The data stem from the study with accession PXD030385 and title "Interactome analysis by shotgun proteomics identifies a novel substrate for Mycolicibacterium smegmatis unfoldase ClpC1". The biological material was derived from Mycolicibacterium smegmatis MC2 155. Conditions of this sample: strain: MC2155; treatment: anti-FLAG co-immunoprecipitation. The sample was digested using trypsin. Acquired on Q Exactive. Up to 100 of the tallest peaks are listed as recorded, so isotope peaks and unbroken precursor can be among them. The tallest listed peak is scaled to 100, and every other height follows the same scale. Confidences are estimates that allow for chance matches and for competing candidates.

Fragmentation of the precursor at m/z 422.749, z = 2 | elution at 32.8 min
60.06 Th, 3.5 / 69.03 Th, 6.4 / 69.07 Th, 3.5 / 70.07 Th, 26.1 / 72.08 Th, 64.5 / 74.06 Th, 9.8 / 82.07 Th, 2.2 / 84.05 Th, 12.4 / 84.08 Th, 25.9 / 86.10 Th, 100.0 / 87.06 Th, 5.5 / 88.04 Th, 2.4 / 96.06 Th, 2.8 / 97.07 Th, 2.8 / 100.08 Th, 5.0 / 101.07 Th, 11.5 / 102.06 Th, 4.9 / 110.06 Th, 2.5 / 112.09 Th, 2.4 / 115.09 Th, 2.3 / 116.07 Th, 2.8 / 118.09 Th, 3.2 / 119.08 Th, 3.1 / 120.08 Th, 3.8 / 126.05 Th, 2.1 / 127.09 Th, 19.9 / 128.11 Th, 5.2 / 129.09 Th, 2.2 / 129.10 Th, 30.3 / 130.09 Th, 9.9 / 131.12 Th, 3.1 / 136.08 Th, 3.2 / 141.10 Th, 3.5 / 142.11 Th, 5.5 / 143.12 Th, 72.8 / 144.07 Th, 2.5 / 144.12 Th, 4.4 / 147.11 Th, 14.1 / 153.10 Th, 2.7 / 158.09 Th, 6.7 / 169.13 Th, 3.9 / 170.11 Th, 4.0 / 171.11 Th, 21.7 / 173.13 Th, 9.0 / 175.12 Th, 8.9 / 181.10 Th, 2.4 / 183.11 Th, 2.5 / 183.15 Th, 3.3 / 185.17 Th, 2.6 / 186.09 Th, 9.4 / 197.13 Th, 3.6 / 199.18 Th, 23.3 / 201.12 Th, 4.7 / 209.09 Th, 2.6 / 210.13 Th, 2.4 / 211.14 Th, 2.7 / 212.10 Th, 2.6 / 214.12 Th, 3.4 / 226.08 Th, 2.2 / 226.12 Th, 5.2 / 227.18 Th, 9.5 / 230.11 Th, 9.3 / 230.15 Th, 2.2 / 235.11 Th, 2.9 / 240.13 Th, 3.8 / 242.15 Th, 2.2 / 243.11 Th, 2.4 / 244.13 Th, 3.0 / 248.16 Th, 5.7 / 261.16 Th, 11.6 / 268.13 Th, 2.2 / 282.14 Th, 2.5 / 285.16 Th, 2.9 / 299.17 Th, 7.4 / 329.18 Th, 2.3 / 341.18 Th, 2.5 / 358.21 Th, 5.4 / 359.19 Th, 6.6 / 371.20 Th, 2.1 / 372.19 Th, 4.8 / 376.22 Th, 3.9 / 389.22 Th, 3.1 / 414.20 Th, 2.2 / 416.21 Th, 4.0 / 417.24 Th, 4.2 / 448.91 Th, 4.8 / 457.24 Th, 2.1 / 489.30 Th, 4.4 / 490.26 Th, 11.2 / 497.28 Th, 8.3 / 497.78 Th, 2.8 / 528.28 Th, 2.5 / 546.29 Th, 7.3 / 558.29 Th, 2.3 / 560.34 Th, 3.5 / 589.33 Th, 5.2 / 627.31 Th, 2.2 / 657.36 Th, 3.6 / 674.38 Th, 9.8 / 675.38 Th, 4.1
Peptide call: AVNALQTK
How sure: 99%
PTMs: none
Monoisotopic mass: 843.4814 Da
Matched intensity: 60%
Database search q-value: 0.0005
Source protein: PhoH-like protein (MSMEG_4497, A0R0T1)
Observed mass: 843.483 Da
Fragment ions: 72.08 -> immonium V | 74.06 -> immonium T | 84.05 -> immonium Q-NH3 | 84.08 -> immonium K-NH3 | 86.10 -> immonium L/I | 87.06 -> immonium N | 101.07 -> immonium Q | 129.10 -> y1-H2O+ | 130.09 -> y1-NH3+ | 143.12 -> a2+ | 144.12 -> a2+ M+1 | 147.11 -> y1+ | 153.10 -> b2-H2O+ | 158.09 -> internal NA-CO | 171.11 -> b2+ | 186.09 -> internal NA | 212.10 -> internal QT-H2O | 214.12 -> internal VN | 230.11 -> internal QT | 230.15 -> y2-H2O+ | 242.15 -> internal LQ | 248.16 -> y2+ | 268.13 -> b3-NH3+ | 285.16 -> b3+ | 299.17 -> internal NAL | 329.18 -> y6-NH3++ | 358.21 -> y3-H2O+ | 359.19 -> y3-NH3+ | 376.22 -> y3+ | 489.30 -> y4+ | 560.34 -> y5+ | 657.36 -> y6-NH3+ | 674.38 -> y6+ | 675.38 -> y6+ M+1